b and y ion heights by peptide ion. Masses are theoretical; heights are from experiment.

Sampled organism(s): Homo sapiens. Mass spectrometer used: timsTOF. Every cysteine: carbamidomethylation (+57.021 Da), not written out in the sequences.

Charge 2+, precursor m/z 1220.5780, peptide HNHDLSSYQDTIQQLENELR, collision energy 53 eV
```
1197.492/0.71 [b10+]
1142.616/0.46 [y9+]
1082.465/0.97 [b9+]
1029.532/0.97 [y8+]
773.415/0.72 [y6+]
704.311/1.00 [b6+]
660.331/0.97 [y5+]
531.289/0.62 [y4+]
504.195/0.43 [b4+]
389.168/0.62 [b3+]
```

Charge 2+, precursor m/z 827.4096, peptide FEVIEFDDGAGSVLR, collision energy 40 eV
```
1377.701/0.10 [y13+]
1278.632/0.14 [y12+]
1165.548/0.28 [y11+]
1036.506/0.39 [y10+]
889.437/0.33 [y9+]
774.410/0.41 [y8+]
765.382/0.11 [b6+]
659.383/0.42 [y7+]
618.313/0.43 [b5+]
602.362/0.26 [y6+]
531.325/0.54 [y5+]
489.271/0.29 [b4+]
474.303/0.20 [y4+]
387.271/0.25 [y3+]
376.187/1.00 [b3+]
288.203/0.22 [y2+]
277.118/0.48 [b2+]
```

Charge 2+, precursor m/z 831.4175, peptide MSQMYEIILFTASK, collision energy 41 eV
```
1184.656/0.23 [y10+]
1109.537/1.00 [b9+]
1021.593/0.58 [y9+]
892.550/0.81 [y8+]
666.382/0.72 [y6+]
641.242/0.97 [b5+]
553.298/0.65 [y5+]
478.179/0.53 [b4+]
406.230/0.97 [y4+]
347.138/0.71 [b3+]
```

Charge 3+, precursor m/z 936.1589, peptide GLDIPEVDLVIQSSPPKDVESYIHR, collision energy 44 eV
```
1340.696/0.07 [y11+]
1204.626/0.78 [y21++]
1156.100/0.15 [y20++]
1091.579/0.41 [y19++]
1051.567/0.53 [b10+]
1042.045/0.50 [y18++]
927.989/0.56 [y16++]
903.468/0.67 [y7+]
878.455/0.50 [y15++]
724.388/0.43 [b7+]
675.357/0.50 [y5+]
670.852/0.34 [y11++]
625.319/0.44 [b6+]
452.238/0.81 [y7++]
399.224/1.00 [b4+]
338.182/0.89 [y5++]
286.140/0.87 [b3+]
```

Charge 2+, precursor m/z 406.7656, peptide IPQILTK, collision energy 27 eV
```
699.440/1.00 [y6+]
602.387/0.40 [y5+]
474.329/0.43 [y4+]
452.287/0.31 [b4+]
361.245/0.79 [y3+]
339.203/0.26 [b3+]
248.160/0.28 [y2+]
```

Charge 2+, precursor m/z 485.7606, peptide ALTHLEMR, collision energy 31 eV
```
899.477/1.00 [y7+]
786.393/0.82 [y6+]
685.345/0.73 [y5+]
548.286/0.63 [y4+]
435.202/0.66 [y3+]
423.235/0.85 [b4+]
```

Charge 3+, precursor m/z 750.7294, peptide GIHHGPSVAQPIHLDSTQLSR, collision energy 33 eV
```
1394.739/0.37 [y12+]
1266.680/0.28 [y11+]
1169.627/0.28 [y10+]
1056.543/0.06 [y9+]
995.019/0.37 [b19++]
984.501/0.32 [b10+]
972.008/0.72 [y18++]
919.484/0.43 [y8+]
903.479/0.32 [y17++]
856.442/0.46 [b9+]
806.400/0.59 [y7+]
780.408/0.61 [b15++]
733.392/0.92 [y13++]
722.894/0.70 [b14++]
691.373/0.54 [y6+]
686.337/0.33 [b7+]
666.352/1.00 [b13++]
633.844/0.49 [y11++]
541.281/0.43 [b11++]
528.775/0.68 [y9++]
502.252/0.44 [b5+]
445.231/0.59 [b4+]
393.206/0.52 [b8++]
308.172/0.55 [b3+]
```

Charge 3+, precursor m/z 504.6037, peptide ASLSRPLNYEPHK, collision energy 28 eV
```
997.510/0.31 [y8+]
839.473/0.61 [b8+]
787.373/0.44 [y6+]
720.883/0.61 [y12++]
677.367/1.00 [y11++]
620.825/0.22 [y10++]
577.309/0.69 [y9++]
515.294/0.43 [b5+]
510.267/0.28 [y4+]
420.240/0.78 [b8++]
381.224/0.71 [y3+]
```

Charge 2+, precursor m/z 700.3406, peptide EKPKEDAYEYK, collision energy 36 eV
```
1253.568/0.08 [b10+]
1142.536/0.32 [y9+]
1090.505/0.66 [b9+]
961.463/0.47 [b8+]
917.389/0.79 [y7+]
798.399/0.40 [b7+]
788.346/0.34 [y6+]
727.362/0.49 [b6+]
673.319/0.72 [y5+]
612.335/0.66 [b5+]
602.282/0.51 [y4+]
483.293/0.41 [b4+]
310.176/1.00 [y2+]
```

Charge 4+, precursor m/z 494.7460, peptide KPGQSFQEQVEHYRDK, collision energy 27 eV
```
946.474/0.49 [y7+]
847.406/0.18 [y6+]
847.400/0.44 [y13++]
718.363/0.12 [y5+]
698.336/0.35 [b12++]
666.321/0.47 [y10++]
645.336/1.00 [b6+]
602.291/0.69 [y9++]
581.304/0.98 [y4+]
537.770/0.48 [y8++]
498.267/0.66 [b5+]
424.206/0.72 [y6++]
418.241/0.45 [y3+]
411.235/0.37 [b4+]
```